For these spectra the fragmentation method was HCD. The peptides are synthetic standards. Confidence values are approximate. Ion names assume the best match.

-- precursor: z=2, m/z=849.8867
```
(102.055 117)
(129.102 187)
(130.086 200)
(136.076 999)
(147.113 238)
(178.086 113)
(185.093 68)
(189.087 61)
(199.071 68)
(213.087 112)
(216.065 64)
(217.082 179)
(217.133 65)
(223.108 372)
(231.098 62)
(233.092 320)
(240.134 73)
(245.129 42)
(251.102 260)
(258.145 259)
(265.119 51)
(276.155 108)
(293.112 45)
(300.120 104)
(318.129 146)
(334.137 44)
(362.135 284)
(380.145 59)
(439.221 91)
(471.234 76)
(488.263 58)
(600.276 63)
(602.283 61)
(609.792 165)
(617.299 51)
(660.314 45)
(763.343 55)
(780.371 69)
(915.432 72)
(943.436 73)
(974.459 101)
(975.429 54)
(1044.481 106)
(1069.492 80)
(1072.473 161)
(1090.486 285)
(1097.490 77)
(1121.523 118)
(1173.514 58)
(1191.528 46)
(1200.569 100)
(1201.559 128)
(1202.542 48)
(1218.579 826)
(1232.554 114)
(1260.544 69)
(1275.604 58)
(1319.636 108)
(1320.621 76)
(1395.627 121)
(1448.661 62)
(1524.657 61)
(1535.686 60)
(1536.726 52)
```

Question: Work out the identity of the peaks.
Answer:
  147.11 y1
  276.16 y2
  439.22 y3
  602.28 y4
  974.46 y7
  1121.52 y8
  1218.58 y9
  609.79 y9²⁺
  1319.64 y10
  660.31 y10²⁺
  1448.66 y11
  1535.69 y12
  251.10 b2
  380.15 b3
  1097.49 b9
  1260.54 b10
  129.10 y1-H2O
  130.09 y1-NH3
  258.15 y2-H2O
  1200.57 y9-H2O
  1201.56 y9-NH3
  233.09 b2-H2O
  362.14 b3-H2O
  223.11 a2
  1069.49 a9
  1232.55 a10
  189.09 internal SE-CO
  199.07 internal SE-H2O
  213.09 internal ET-H2O
  217.08 internal SE
  217.13 internal PF-CO
  231.10 internal ET
  245.13 internal PF
  265.12 internal EY-CO
  293.11 internal EY
  300.12 internal SET-H2O
  318.13 internal SET
  488.26 internal PFSR
  617.30 internal PFSRE
  780.37 internal PFSREY
  102.06 immonium E
  136.08 immonium Y

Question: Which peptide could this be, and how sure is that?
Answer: YSETPFSREYYEK, probability 99%